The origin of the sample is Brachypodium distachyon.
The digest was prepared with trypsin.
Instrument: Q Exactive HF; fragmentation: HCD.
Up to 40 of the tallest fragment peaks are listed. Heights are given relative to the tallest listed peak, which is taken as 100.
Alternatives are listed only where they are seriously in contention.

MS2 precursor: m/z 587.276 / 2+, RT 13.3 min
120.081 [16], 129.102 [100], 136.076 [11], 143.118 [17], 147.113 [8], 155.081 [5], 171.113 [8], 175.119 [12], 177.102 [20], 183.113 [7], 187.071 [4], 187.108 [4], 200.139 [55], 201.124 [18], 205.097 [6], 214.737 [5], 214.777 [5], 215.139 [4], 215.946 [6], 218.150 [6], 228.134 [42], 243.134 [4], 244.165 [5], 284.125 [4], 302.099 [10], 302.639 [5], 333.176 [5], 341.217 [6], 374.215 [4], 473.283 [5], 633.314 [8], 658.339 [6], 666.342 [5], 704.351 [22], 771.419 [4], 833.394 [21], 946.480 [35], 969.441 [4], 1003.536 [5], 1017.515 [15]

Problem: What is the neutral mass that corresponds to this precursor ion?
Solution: Multiplying (m/z − 1.00728) by 2 gives a neutral mass of 1172.537 Da.

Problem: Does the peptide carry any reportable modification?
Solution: No, nothing to report.

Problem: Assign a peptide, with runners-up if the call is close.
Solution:
  GFSSEGYIDAK [0.99]

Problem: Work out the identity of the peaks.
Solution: 147.113 (y1) | 218.150 (y2) | 333.176 (y3) | 666.342 (y6) | 969.441 (y9) | 205.097 (b2) | 129.102 (y1-H2O) | 200.139 (y2-H2O) | 201.124 (y2-NH3) | 177.102 (a2) | 120.081 (Imm-F) | 136.076 (Imm-Y)

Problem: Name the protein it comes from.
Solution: 3-oxoacyl-[acyl-carrier-protein] synthase (LOC100823940, I1IY37), residues 100 to 110.

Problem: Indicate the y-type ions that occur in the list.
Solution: y1, y2, y3, y6 and y9.

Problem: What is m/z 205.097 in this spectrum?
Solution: The peak at m/z 205.097 is assigned to b2, which represents the first 2 residues (GF), charge 1+.

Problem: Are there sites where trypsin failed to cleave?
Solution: It has none.